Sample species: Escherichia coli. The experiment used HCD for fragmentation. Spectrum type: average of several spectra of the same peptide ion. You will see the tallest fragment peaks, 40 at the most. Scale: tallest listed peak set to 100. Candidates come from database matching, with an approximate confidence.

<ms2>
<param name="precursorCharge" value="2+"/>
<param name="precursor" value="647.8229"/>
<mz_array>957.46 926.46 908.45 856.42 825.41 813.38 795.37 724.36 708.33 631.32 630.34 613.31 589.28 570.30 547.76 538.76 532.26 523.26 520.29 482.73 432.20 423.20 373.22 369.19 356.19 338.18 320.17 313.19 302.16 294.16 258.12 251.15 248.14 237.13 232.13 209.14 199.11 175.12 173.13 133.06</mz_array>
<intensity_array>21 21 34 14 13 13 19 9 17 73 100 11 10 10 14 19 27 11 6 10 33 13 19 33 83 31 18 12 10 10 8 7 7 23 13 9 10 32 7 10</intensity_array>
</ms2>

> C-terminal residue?
N, that is, asparagine.

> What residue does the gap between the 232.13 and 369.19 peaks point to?
Gap: 137.06 | Match: histidine (H) | Residue mass: 137.06

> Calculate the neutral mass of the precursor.
Multiplying (m/z − 1.00728) by 2 gives a neutral mass of 1293.631 Da.

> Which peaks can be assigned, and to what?
y1 at 133.06, a2 at 173.13, y2 at 232.13, b3-H2O at 320.17, b3 at 338.18, y3 at 369.19, b10-H2O^2+ at 523.26, b10^2+ at 532.26, y10-H2O^2+ at 538.76, y10^2+ at 547.76, y11-H2O^2+ at 589.28, b8-H2O at 795.37, b8 at 813.38, y8 at 856.42, b9-H2O at 908.45, b9 at 926.46, y9 at 957.46

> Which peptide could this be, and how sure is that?
VTHTSDATLHVN (99%)

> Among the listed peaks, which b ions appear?
b3, b8, b9 and b10.

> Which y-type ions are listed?
y1, y2, y3, y8, y9 and y10.